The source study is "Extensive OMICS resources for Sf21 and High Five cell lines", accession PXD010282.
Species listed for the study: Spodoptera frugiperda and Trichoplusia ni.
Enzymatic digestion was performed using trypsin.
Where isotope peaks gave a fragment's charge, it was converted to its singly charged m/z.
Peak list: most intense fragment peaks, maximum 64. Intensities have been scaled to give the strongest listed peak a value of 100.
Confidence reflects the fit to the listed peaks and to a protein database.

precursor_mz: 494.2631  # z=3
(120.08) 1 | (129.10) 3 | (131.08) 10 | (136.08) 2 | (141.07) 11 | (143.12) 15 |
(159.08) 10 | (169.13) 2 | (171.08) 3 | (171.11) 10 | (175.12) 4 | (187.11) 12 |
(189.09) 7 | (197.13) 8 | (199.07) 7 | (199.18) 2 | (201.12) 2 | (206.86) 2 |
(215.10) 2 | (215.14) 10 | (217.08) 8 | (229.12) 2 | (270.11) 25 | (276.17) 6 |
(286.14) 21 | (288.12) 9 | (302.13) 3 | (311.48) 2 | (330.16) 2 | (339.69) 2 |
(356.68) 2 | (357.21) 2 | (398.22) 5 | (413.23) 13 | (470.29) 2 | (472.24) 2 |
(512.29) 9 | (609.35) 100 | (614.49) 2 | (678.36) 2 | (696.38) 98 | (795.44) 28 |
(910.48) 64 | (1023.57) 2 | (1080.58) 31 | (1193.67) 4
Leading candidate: ASELGLDVSPVHTR
Estimated probability: 99%
PTMs: none
Chemical formula: C63H105N19O22
Precursor mass error: -0.5 ppm
Intensity explained: 94%
Cleavages seen: 12 of 13
Observed mass: 1479.767 Da
Order not fixed by the main ion series: A1-S2
Labelled peaks: 175.12 [y1], 276.17 [y2], 413.23 [y3], 512.29 [y4], 609.35 [y5], 696.38 [y6], 795.44 [y7], 398.22 [y7^2+], 910.48 [y8], 1023.57 [y9], 1080.58 [y10], 1193.67 [y11], 159.08 [b2], 288.12 [b3], 678.36 [y6-18], 339.69 [y6-18^2+], 141.07 [b2-18], 270.11 [b3-18], 131.08 [a2], 143.12 [internal-LG-28], 169.13 [internal-PV-28], 171.11 [internal-LG], 187.11 [internal-VS], 189.09 [internal-SE-28], 197.13 [internal-PV], 199.07 [internal-SE-18], 201.12 [internal-LD-28], 215.10 [internal-DV], 217.08 [internal-SE], 229.12 [internal-LD], 286.14 [internal-GLD], 302.13 [internal-DVS], 330.16 [internal-SEL]